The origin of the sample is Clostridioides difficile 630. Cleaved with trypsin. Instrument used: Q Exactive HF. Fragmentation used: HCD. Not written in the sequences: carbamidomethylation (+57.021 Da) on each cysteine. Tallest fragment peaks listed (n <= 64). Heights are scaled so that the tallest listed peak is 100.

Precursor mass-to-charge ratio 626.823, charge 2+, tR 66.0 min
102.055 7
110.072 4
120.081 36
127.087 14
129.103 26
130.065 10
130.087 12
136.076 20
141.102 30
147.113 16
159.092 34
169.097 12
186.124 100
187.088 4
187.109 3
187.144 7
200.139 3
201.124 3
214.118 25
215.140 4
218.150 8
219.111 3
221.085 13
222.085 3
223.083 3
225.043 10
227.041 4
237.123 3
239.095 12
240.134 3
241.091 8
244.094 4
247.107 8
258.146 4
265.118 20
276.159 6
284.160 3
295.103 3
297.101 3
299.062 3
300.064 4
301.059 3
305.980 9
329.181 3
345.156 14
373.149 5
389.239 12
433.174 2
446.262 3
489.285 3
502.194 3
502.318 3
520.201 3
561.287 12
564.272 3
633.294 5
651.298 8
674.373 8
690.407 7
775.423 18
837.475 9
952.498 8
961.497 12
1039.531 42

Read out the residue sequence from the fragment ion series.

Precursor (2+) at m/z 626.823: neutral mass 1251.631 Da.

y ladder from the C-terminus, baseline water + proton = 19.018:
y1 147.113: +128.095 = K
y2 276.159: +129.046 = E
y3 389.239: +113.080 = L/I
y4 502.318: +113.079 = L/I
y6 690.407: +188.089 = perhaps S + T (order unknown)
y7 837.475: +147.068 = F
y8 952.498: +115.023 = D
y9 1039.531: +87.033 = S
Interval from the last y ion to the full peptide (MH+): 213.11 = perhaps G + R, or N + V (order unknown)

That gives [gap 213.11]SDF[gap 188.089]LLEK; these steps do not settle the rest. Mass does not tell L from I, so L stands for either.

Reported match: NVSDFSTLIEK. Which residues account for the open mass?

NV accounts for the 213.11 gap (calc. 213.111).
ST accounts for the 188.089 gap (calc. 188.080).
The whole peptide comes to 1251.635 Da, against 1251.631 measured.

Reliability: firm, 99%
Labelled peaks: immonium E (102.055); immonium F (120.081); y1-H2O (129.103); y1-NH3 (130.087); y1 (147.113); int. VS-H2O (169.097); a2 (186.124); int. VS (187.109); int. TL-CO (187.144); b2 (214.118); int. TL (215.140); y2-H2O (258.146); y2 (276.159); y3 (389.239); y4 (502.318); y10-NH3^2 (561.287); y6 (690.407); y7 (837.475); y8 (952.498); y9 (1039.531)
Probable co-eluting peptide: EYWTIDVEAK/2 at m/z 627.31, with y2 (218.150); y4 (446.262); y6 (674.373); y7 (775.423); y8 (961.497)